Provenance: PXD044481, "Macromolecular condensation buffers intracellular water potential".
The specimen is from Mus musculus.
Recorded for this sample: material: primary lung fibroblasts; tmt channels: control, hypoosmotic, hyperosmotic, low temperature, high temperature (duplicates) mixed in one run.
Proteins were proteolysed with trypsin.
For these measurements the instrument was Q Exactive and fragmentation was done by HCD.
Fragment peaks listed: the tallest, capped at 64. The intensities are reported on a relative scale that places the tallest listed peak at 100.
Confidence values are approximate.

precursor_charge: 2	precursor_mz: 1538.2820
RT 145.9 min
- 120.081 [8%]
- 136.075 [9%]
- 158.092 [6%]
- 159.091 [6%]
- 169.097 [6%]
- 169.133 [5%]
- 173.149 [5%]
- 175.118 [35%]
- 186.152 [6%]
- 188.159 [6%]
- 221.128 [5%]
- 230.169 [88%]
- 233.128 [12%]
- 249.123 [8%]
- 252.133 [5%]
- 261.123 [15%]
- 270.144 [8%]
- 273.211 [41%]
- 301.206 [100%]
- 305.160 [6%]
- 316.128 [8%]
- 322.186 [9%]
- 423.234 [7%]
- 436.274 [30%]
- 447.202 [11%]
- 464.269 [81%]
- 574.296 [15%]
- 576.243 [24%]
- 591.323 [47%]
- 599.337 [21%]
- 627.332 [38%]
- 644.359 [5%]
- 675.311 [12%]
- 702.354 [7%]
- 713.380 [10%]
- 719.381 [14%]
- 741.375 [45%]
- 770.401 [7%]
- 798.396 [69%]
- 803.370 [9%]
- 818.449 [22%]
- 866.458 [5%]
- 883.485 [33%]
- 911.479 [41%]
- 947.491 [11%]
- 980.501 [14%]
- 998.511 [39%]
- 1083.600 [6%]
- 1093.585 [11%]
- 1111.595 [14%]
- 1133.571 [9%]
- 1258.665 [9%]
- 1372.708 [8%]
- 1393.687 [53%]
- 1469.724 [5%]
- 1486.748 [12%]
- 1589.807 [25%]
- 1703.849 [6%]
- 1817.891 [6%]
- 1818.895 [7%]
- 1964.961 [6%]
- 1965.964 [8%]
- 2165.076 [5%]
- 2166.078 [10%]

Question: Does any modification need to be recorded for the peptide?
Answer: Yes. Reportable: a TMT 6/10/11-plex tag on the N-terminus.

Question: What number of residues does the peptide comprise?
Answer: A total of 24 residues.

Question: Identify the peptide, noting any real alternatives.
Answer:
- [TMT6plex]-AYYNGISLFNNPVPYWEVQPATFR (prob. 0.99)

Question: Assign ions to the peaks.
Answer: 301.206 [b1], 230.169 [cleaved tag], 464.269 [b2], 798.396 [b5], 1393.687 [y11], 591.323 [y5], 741.375 [b4], 273.211 [a1], 911.479 [b6], 998.511 [b7], 627.332 [b3], 175.118 [y1], 883.485 [a6], 436.274 [a2], 1589.807 [y13], 576.243 [int(PYWE)], 818.449 [y7], 599.337 [a3], 261.123 [int(PY)], 574.296 [y5-NH3], 1111.595 [b8], 719.381 [y6], 980.501 [b7-H2O], 1486.748 [b11], 675.311 [int(PYWEV)], 233.128 [int(PY-CO)], 947.491 [y8], 447.202 [int(PYW)], 1093.585 [b8-H2O], 2166.078 [y18 13C], 713.380 [a4], 136.075 [imm(Y)], 1133.571 [y9], 803.370 [int(PYWEVQ)], 322.186 [y2], 1258.665 [b9], 120.081 [imm(F)], 316.128 [int(WE)], 1372.708 [b10], 270.144 [int(PAT)], 1965.964 [y16 13C], 249.123 [int(TF)], 1818.895 [y15 13C], 770.401 [a5], 702.354 [y6-NH3], 423.234 [y3], 1703.849 [y14], 159.091 [imm(W)], 158.092 [y1-NH3], 1083.600 [a8], 1817.891 [y15], 169.097 [int(PA)], 1964.961 [y16], 305.160 [y2-NH3], 2165.076 [y18], 1469.724 [b11-NH3], 221.128 [int(TF-CO)], 252.133 [int(PAT-H2O)]

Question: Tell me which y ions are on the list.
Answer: y1, y2, y3, y5, y6, y7, y8, y9, y11, y13, y14, y15, y16 and y18.